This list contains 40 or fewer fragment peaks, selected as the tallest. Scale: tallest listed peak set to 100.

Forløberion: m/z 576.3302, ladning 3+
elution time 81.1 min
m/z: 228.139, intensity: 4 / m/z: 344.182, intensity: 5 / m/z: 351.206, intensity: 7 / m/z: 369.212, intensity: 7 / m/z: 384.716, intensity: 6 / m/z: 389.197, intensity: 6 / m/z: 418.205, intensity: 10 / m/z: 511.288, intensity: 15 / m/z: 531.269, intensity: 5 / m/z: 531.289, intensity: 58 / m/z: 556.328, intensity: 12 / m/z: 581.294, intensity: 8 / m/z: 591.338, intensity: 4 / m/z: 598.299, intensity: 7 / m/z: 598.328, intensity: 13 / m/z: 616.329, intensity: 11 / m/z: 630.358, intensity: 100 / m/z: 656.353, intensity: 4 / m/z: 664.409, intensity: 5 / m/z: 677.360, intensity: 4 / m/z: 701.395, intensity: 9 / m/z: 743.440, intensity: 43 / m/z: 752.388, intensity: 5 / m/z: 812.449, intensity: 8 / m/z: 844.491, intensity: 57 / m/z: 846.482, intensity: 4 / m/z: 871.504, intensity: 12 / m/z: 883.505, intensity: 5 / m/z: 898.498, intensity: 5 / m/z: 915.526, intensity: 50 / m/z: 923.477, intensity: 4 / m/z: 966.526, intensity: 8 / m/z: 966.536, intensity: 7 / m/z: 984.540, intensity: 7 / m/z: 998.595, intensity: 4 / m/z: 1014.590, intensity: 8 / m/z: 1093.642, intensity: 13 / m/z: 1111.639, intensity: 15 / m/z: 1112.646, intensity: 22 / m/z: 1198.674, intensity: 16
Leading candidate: NISTLSPVATLVINER
P(correct): 99%
Monoisotopic mass: 1725.9625 Da
Precursor mass error: +3.6 ppm
Cleavages seen: 9 of 15
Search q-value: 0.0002
Precursor neutral mass: 1725.969 Da
Peak annotations:
m/z: 228.139, intensity: 4, label: ? / m/z: 344.182, intensity: 5, label: ? / m/z: 351.206, intensity: 7, label: ? / m/z: 369.212, intensity: 7, label: internal-PVAT / m/z: 384.716, intensity: 6, label: ? / m/z: 389.197, intensity: 6, label: ? / m/z: 418.205, intensity: 10, label: y3 / m/z: 511.288, intensity: 15, label: b5-H2O / m/z: 531.269, intensity: 5, label: ? / m/z: 531.289, intensity: 58, label: y4 / m/z: 556.328, intensity: 12, label: y10++ / m/z: 581.294, intensity: 8, label: ? / m/z: 591.338, intensity: 4, label: y11-NH3++ / m/z: 598.299, intensity: 7, label: ? / m/z: 598.328, intensity: 13, label: b6-H2O / m/z: 616.329, intensity: 11, label: b6 / m/z: 630.358, intensity: 100, label: y5 / m/z: 656.353, intensity: 4, label: ? / m/z: 664.409, intensity: 5, label: ? / m/z: 677.360, intensity: 4, label: ? / m/z: 701.395, intensity: 9, label: ? / m/z: 743.440, intensity: 43, label: y6 / m/z: 752.388, intensity: 5, label: ? / m/z: 812.449, intensity: 8, label: b8 / m/z: 844.491, intensity: 57, label: y7 / m/z: 846.482, intensity: 4, label: ? / m/z: 871.504, intensity: 12, label: ? / m/z: 883.505, intensity: 5, label: ? / m/z: 898.498, intensity: 5, label: y8-NH3 / m/z: 915.526, intensity: 50, label: y8 / m/z: 923.477, intensity: 4, label: ? / m/z: 966.526, intensity: 8, label: b10-H2O / m/z: 966.536, intensity: 7, label: ? / m/z: 984.540, intensity: 7, label: b10 / m/z: 998.595, intensity: 4, label: ? / m/z: 1014.590, intensity: 8, label: y9 / m/z: 1093.642, intensity: 13, label: y10-H2O / m/z: 1111.639, intensity: 15, label: y10 / m/z: 1112.646, intensity: 22, label: ? / m/z: 1198.674, intensity: 16, label: y11

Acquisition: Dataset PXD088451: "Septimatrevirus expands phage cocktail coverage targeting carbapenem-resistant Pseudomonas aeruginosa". Proteins were cut into peptides with trypsin. Spectrometer: timsTOF HT.